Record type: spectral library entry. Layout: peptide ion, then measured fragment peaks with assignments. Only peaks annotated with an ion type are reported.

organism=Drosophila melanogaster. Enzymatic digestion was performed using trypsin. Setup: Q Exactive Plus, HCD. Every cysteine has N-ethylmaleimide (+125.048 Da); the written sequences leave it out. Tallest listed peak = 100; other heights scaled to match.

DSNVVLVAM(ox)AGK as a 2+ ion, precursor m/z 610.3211
86.097 12 L/I immonium
87.056 75 N immonium
88.040 7 a1
129.102 6 y1-H2O
147.113 5 y1
175.071 8 a2
186.124 16 y2-H2O
202.082 6 SN internal
203.067 12 b2
204.135 6 y2
213.160 5 VL internal
214.119 10 NV internal
219.080 4 AM(ox) internal
275.171 9 y3
289.114 14 a3
299.099 18 b3-H2O
301.150 5 SNV internal
317.109 74 b3
318.148 3 VAM(ox) internal
358.209 5 y4-CH4SO
388.183 24 a4
398.167 6 b4-H2O
399.151 4 b4-NH3
416.178 57 b4
422.208 11 y4
429.246 11 y5-CH4SO
493.244 36 y5
498.220 6 b5-NH3
515.246 8 b5
528.314 11 y6-CH4SO
592.313 42 y6
628.330 6 b6
641.398 24 y7-CH4SO
705.396 75 y7
740.467 40 y8-CH4SO
804.465 100 y8
839.532 5 y9-CH4SO
903.533 9 y9
Confidence: 0.99

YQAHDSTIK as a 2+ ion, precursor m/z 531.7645
84.045 5 Q-NH3 immonium
84.081 17 K-NH3 immonium
86.097 31 L/I immonium
88.040 3 D immonium
101.071 5 Q immonium
110.072 12 H immonium
129.103 26 y1-H2O
130.087 27 y1-NH3
136.076 100 Y immonium
147.113 46 y1
260.197 4 y2
264.134 6 a2
275.103 14 b2-NH3
292.129 51 b2
324.131 3 AHD internal
350.685 3 y6^2+
363.166 12 b3
386.204 11 y7^2+
411.164 3 AHDS internal
441.227 17 y8-H2O^2+
441.719 22 y8-NH3^2+
448.277 9 y4
450.233 16 y8^2+
522.760 6 parent-H2O^2+
563.303 12 y5
615.251 7 b5
700.364 25 y6
753.391 3 y7-H2O
771.399 79 y7
785.320 7 b7-H2O
803.333 10 b7
882.433 4 y8-NH3
898.402 6 b8-H2O
899.458 4 y8
916.416 7 b8
Confidence: 0.99

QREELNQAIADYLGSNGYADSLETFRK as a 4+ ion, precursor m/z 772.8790
243.109 10 NQ internal
350.135 15 ADY internal
377.181 9 b6-NH3^2+
385.693 22 b6^2+
440.718 19 b7-H2O^2+
441.210 25 b7-NH3^2+
449.723 64 b7^2+
476.237 14 b8-H2O^2+
476.729 35 b8-NH3^2+
485.242 73 b8^2+
541.785 21 b9^2+
543.252 12 b4
551.331 14 y4
634.817 21 b11^2+
643.823 12 y11^2+
656.336 23 b5
680.374 13 y5
700.843 12 y12^2+
744.357 18 y13^2+
763.868 9 y14-H2O^2+
764.360 14 y14-NH3^2+
770.379 25 b6
829.412 67 y15^2+
880.490 27 y7
898.439 21 b7
910.943 46 y16^2+
952.451 15 b8-NH3
959.949 10 y17-NH3^2+
968.458 61 y17^2+
969.470 100 b8
994.970 10 y18-H2O^2+
995.510 14 y8
1003.976 96 y18^2+
1060.517 41 y19^2+
1066.556 38 y9
1082.558 24 b9
1268.622 18 b11
1286.634 15 y11
1400.675 9 y12
Confidence: 0.99

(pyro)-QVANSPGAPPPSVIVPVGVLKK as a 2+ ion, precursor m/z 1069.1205
147.113 3 y1
155.082 3 PG internal
186.088 3 AN internal
202.083 2 NS internal
226.118 6 PGA internal
242.113 2 SPG internal
273.120 3 ANS internal
275.208 3 y2
313.151 3 SPGA internal
388.292 4 y3
396.187 5 b4
465.210 9 b5-H2O
478.266 5 PPPSV internal
483.220 51 b5
591.351 6 PPPSVI internal
618.410 3 y12^2+
618.910 4 y12^2+ isotope
619.282 4 b7-H2O
620.266 8 b7-NH3
637.294 29 b7
666.935 13 y13^2+
690.324 5 b8-H2O
691.310 4 b8-NH3
706.456 2 y14-H2O^2+
708.332 6 b8
715.461 100 y14^2+
740.502 24 y7
805.387 3 b9
828.017 24 y17^2+
839.572 6 y8
871.536 3 y18^2+
952.654 4 y9
1235.809 8 y12
1332.861 15 y13
1411.908 3 y14-H2O
1429.914 92 y14
1500.951 3 y15
1557.972 3 y16
1655.031 11 y17
Confidence: 0.99